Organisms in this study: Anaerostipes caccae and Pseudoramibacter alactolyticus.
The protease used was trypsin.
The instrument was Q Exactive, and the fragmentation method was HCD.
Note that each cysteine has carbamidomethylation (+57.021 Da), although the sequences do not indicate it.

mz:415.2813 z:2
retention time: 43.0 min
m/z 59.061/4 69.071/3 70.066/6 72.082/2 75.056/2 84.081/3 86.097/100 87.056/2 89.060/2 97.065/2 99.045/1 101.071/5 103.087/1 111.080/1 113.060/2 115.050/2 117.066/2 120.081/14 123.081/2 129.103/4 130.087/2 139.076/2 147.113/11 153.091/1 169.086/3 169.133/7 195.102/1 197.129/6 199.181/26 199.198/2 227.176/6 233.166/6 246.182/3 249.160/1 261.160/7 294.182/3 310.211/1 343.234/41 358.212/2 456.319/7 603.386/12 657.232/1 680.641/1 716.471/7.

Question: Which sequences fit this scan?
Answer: {"ILFLPVK": "99%"}

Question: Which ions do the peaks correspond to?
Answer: 147.113 y1, 246.182 y2, 343.234 y3, 456.319 y4, 603.386 y5, 716.471 y6, 227.176 b2, 129.103 y1-H2O, 130.087 y1-NH3, 199.181 a2, 169.133 int. PV-CO, 197.129 int. PV, 233.166 int. LF-CO, 261.160 int. LF, 310.211 int. LPV, 358.212 int. FLP, 70.066 immonium P, 72.082 immonium V, 84.081 immonium K-NH3, 86.097 immonium L/I, 120.081 immonium F

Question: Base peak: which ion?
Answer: Identity of m/z 86.097: immonium L/I - the immonium ion of leucine or isoleucine.

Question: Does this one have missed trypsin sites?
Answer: It has none.